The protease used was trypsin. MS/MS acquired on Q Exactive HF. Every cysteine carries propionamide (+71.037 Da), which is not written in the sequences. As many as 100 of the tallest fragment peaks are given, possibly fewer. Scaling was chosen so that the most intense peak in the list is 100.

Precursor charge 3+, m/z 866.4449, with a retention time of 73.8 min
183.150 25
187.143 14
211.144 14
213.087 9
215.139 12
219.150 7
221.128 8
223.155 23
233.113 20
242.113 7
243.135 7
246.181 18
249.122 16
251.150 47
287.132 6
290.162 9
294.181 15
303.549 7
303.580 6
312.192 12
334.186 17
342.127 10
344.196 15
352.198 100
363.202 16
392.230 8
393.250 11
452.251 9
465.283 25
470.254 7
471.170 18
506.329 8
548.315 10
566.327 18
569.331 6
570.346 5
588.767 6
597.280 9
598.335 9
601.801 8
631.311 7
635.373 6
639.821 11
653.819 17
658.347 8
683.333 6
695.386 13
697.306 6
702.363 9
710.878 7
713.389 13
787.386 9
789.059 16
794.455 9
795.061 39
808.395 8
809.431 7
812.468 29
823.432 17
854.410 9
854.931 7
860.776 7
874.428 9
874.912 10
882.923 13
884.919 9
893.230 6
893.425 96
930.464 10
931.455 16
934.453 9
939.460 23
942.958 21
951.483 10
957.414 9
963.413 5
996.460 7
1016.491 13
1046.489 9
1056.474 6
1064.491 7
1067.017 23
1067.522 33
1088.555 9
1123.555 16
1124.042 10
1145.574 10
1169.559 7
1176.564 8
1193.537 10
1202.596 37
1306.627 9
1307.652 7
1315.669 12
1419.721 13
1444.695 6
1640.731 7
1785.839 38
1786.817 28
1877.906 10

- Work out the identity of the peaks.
  187.14 → a2+
213.09 → int. PD
215.14 → b2+
221.13 → int. TF-CO
223.16 → int. IH-CO
243.14 → int. EI
246.18 → y2+
249.12 → int. TF
251.15 → int. IH
334.19 → b3-H2O+
342.13 → int. PDE
344.20 → int. FVP
352.20 → b3+
393.25 → y3+
465.28 → b4+
471.17 → int. PDEE
506.33 → y4+
548.32 → b5-H2O+
566.33 → b5+
601.80 → y11++
635.37 → y5+
658.35 → y12++
695.39 → b6-H2O+
713.39 → b6+
787.39 → y14++
794.46 → b7-H2O+
795.06 → y21+++
812.47 → b7+
823.43 → y7+
884.92 → y16-NH3++
893.43 → y16++
942.96 → y17++
951.48 → y8+
1016.49 → y18++
1046.49 → b19++
1067.02 → y19++
1067.52 → y19++ iso1
1088.56 → y9+
1123.56 → y20++
1145.57 → y10+
1176.56 → b21++
1202.60 → y11+
1315.67 → y12+
1785.84 → y16+

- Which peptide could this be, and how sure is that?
  TIHLTFVPDEEIGGHQGMELFVK 90%